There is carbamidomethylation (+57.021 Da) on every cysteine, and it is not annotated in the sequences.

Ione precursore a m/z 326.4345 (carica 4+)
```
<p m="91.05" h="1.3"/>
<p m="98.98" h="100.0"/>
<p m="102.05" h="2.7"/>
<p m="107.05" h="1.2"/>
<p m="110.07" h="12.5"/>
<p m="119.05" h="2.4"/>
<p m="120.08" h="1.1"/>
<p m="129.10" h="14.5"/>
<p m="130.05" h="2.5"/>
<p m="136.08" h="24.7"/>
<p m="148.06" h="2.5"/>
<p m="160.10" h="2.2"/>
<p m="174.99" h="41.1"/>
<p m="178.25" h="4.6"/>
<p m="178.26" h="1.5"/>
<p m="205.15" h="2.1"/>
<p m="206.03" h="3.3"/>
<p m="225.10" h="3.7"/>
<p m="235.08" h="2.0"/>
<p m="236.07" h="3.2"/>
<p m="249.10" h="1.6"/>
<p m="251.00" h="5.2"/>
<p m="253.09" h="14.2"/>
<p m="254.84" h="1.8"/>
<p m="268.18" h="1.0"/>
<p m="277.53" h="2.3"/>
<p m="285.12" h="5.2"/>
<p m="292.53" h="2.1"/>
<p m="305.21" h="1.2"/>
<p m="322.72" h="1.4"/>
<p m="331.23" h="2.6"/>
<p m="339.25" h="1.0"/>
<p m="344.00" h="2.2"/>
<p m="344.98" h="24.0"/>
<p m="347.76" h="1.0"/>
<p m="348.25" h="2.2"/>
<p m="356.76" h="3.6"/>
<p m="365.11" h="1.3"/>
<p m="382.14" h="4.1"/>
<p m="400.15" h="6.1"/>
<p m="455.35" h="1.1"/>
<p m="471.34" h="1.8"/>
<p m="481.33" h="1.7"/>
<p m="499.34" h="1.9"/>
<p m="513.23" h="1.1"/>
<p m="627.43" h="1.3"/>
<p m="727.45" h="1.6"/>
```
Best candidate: YKKRLTLDHE
Confidence in the match: highly likely
Other possibilities: none
Modified residues: none | Monoisotopic mass: 1301.7092 Da | Precursor mass error: -0.2 ppm | Share of listed intensity explained: 19% | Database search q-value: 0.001 | Source protein: U3 small nucleolar ribonucleoprotein protein MPP10 (MPHOSPH10, O00566) | Protein positions: 454-463 | Taxon: Homo sapiens
Peak annotations: y1 = 148.06 | y2 = 285.12 | y3 = 400.15 | y4 = 513.23 | y1-H2O = 130.05 | y3-H2O = 382.14 | immonium E = 102.05 | immonium H = 110.07 | immonium Y = 136.08

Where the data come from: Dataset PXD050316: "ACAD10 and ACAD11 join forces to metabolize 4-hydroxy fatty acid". The sample under study is from Homo sapiens. Recorded for this sample: material: cell lysate affinity pull-down; extract: anti-HA pull-down. The digesting enzyme was Glu-C. Fragmentation: HCD; instrument: Orbitrap Fusion Lumos.